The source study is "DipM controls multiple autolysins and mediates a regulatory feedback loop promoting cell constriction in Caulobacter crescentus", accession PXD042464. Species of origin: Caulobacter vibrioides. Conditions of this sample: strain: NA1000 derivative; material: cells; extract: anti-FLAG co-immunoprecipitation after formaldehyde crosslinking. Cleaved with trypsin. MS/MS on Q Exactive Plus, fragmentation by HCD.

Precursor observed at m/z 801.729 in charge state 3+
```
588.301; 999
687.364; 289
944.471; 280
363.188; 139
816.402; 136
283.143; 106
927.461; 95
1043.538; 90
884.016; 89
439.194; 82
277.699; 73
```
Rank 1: FYQASTSELYGLVQEVPQSEK
Probability correct: 90%
Modified residues: none; Chemical formula: C108H163N25O37; Share of listed intensity explained: 89%; Cleavages seen: 7 of 20; Source protein: GDP-mannose 4,6-dehydratase (gmd, A0A0H3C5Y5); Protein positions: 133-153; Taxon: Caulobacter vibrioides
Explained peaks: 283.143 is a2; 363.188 is y3; 439.194 is b3; 588.301 is y5; 687.364 is y6; 816.402 is y7; 944.471 is y8; 1043.538 is y9